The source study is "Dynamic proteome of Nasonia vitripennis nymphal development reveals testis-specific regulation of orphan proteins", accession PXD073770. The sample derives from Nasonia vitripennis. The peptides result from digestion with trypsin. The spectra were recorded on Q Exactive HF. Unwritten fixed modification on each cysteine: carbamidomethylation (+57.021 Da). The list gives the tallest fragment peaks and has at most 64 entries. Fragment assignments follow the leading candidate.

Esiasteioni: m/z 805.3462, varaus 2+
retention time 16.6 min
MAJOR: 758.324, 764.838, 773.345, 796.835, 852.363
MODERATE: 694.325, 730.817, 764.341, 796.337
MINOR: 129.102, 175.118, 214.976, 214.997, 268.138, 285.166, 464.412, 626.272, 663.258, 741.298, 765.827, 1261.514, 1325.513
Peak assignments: y1 175.12; y4 626.27; y6 852.36; y11 1325.51; y11^2 663.26; b2 285.17; b7 758.32; y11-CH4SO 1261.51; b2-NH3 268.14; b7-CH4SO 694.33; b7-NH3 741.30; p-CH4SO^2 773.35; p-H2O^2 796.34; p-NH3^2 796.84
First choice: QRPGM[+15.9949]GDPEQCYR
Estimated confidence: 0.90
PTMs: oxidation on M5; Chemical formula: C64H100N22O23S2; Theoretical neutral mass: 1608.6773 Da; Intensity explained: 82%; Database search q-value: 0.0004; Neutral mass: 1608.678 Da; Residues whose order the peaks leave open: Q1-R2, P3-D7, P8-E9, Q10-Y12